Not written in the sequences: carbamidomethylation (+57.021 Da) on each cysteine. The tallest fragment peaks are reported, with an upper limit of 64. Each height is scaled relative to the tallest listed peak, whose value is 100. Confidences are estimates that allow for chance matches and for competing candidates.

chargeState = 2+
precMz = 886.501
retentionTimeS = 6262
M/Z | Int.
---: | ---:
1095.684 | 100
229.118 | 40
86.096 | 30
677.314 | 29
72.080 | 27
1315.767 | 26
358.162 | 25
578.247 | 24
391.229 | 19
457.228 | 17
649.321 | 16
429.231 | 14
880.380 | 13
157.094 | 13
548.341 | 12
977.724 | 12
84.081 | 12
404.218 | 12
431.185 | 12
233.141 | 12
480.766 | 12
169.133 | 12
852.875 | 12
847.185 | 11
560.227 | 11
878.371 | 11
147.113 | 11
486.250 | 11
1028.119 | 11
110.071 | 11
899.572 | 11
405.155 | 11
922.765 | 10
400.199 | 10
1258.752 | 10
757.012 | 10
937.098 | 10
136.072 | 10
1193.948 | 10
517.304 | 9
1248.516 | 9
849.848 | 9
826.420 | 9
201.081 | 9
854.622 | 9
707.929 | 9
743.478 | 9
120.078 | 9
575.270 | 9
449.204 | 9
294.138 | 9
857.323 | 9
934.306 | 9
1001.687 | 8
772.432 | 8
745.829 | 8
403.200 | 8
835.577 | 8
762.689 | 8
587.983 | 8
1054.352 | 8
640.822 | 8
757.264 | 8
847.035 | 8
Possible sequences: {"VEEVGYPVGVLLLATGR": 0.99}
Formula: C81H134N20O24 | Calculated mass: 1770.9880 Da | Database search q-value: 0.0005 | From protein: Uncharacterized protein (HFX_2180, I3R6K9) | Location: 228-244 | Protein's organism: Haloferax mediterranei | Observed mass: 1770.987 Da | Residues the ladder does not order: V1-E2, P7-V8, G9-V10, A14-R17
Assigned peaks:
72.080 → imm. V
86.096 → imm. L/I
229.118 → b2
358.162 → b3
404.218 → y4
429.231 → a4
449.204 → int(EVGY)
457.228 → b4
517.304 → y5
548.341 → y11²⁺
649.321 → a6
677.314 → b6
707.929 → y14²⁺
743.478 → y7
772.432 → y15²⁺
899.572 → y9
1095.684 → y11
1258.752 → y12
1315.767 → y13

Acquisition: The sample comes from Haloferax mediterranei ATCC 33500. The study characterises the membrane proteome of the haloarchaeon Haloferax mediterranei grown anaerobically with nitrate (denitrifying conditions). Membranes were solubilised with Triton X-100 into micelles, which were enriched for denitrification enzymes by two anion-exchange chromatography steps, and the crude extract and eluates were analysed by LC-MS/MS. Sample details: strain: R-4 (ATCC 33500); material: membrane fraction (detergent micelles); genotype: wild type; treatment: anaerobic with 50 mM nitrate (denitrifying); time: 6 days anaerobic incubation; medium: 20% salt water with 0.5% yeast extract; extract: Triton X-100 solubilised membrane proteins; method: reversed-phase peptide LC, positive ESI QTOF, Auto MS/MS. Peptides were produced with trypsin as the protease. Ions fragmented via CID.